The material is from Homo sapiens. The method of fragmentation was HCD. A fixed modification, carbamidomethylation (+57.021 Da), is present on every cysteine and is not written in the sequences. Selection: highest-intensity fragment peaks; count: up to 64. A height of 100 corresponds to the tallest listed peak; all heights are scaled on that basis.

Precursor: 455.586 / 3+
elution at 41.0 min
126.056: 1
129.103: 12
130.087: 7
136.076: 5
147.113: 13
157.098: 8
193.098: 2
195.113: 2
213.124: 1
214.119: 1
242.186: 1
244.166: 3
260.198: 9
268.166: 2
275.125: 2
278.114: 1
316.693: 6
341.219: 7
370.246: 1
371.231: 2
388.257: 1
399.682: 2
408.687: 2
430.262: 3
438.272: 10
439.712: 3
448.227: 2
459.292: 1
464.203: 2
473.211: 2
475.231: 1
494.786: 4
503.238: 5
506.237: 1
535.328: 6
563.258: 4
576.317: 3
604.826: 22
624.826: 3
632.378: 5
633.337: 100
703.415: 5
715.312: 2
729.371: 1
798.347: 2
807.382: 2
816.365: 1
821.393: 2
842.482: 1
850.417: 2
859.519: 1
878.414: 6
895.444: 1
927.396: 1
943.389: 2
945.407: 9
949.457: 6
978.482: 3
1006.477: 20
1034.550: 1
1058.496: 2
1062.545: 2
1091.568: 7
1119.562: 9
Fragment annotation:
y1 147.113
y2 260.198
y3 388.257
y4 459.292
y6 703.415
y7 859.519
y7++ 430.262
y8++ 494.786
y9++ 576.317
y10++ 604.826
y11++ 633.337
b2 157.098
b3 214.119
y1-NH3 130.087
y2-H2O 242.186
y3-H2O 370.246
y3-NH3 371.231
y11-NH3++ 624.826
a2 129.103
GGY internal 278.114
GYER internal 506.237
immonium Y 136.076
Match: VGGYERPFAQIK (prob. 99%)
Modified residues: none | Chemical formula: C63H97N17O17 | Protein's organism: Homo sapiens | Measured neutral mass: 1363.736 Da | Order not fixed by the main ion series: P7-F8